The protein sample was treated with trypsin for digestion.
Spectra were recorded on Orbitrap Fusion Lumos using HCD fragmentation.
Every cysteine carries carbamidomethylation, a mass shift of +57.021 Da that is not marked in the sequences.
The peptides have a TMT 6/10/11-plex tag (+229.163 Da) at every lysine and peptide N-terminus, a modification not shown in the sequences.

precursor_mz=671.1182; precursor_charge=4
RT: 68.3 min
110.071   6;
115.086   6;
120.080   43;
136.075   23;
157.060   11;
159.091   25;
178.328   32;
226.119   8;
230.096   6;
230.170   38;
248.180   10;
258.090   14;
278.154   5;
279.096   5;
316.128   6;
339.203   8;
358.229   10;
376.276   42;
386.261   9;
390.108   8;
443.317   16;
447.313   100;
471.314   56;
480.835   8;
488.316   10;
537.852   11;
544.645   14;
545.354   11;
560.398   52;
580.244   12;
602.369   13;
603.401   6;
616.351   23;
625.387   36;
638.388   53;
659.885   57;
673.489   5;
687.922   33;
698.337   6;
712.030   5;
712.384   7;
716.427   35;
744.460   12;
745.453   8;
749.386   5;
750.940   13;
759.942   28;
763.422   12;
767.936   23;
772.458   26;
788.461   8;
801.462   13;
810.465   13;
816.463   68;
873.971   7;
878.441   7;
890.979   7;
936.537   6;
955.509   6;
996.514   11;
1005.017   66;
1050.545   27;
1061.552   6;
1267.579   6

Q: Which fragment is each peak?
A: y1+ 376.28, y3+ 603.40, y4++ 480.84, y5++ 545.35, y7++ 638.39, y8++ 687.92, y9++ 767.94, y10++ 816.46, y10+++ 544.65, y11++ 873.97, y12++ 955.51, b2+ 358.23, b3+ 471.31, b5+ 625.39, b6+ 772.46, b8+ 1050.55, a3+ 443.32, a6+ 744.46, int PC-CO 230.10, int PC 258.09, int YD 279.10, int PGFYD 580.24, int EEK 616.35, immonium F 120.08, immonium Y 136.08, whole tag 230.17

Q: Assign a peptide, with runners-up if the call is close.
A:
* AGLPGFYDPCVGEEKNLK [very strong]

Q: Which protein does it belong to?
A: DnaJ homolog subfamily C member 11 (DNAJC11, Q9NVH1), residues 509 to 526.